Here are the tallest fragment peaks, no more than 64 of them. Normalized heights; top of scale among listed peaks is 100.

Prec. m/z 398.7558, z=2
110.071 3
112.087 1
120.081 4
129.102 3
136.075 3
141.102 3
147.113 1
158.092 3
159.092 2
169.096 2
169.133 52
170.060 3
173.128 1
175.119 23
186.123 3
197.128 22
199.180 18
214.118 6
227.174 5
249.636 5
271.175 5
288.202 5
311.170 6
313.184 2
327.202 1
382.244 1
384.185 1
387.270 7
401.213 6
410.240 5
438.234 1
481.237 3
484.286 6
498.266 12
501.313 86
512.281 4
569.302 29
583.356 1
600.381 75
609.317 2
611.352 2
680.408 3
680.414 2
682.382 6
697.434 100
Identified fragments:
y1: 175.119
y2: 288.202
y3: 387.270
y4: 501.313
y5: 600.381
y6: 697.434
b2: 197.128
b4: 410.240
y1-NH3: 158.092
y2-NH3: 271.175
y4-NH3: 484.286
y5-NH3: 583.356
y6-NH3: 680.408
a2: 169.133
a4: 382.244
VN-CO internal: 186.123
VN internal: 214.118
PVN internal: 311.170
VNV internal: 313.184
NVL internal: 327.202
Imm-R-NH3: 112.087
Likeliest peptide: VPVNVLR
Match confidence: high, 99%
Could also be: none
Modified residues: none | Formula: C36H65N11O9 | Mass error: +0.5 ppm | Matched intensity: 77% | Bonds covered: 6 of 6 | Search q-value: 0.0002 | Taxon: Homo sapiens | Precursor neutral mass: 795.497 Da

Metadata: The material is from Homo sapiens. Affinity-based chemoproteomics was used to find protein targets of the G9a/GLP inhibitor UNC0638 and its inactive control UNC0737. A biotinylated UNC0638 analogue on streptavidin beads enriched binders from MCF7 or PBMC lysates pre-incubated with DMSO, UNC0638 or UNC0737 as competitors. The sample: strain: peripheral blood mononuclear cells; material: whole cell lysate; extract: affinity pull-down on immobilised UNC0965 (biotinylated UNC0638). Enzyme: trypsin. For these measurements the instrument was Q Exactive. The software merged each recognised isotope cluster into one peak at charge 1.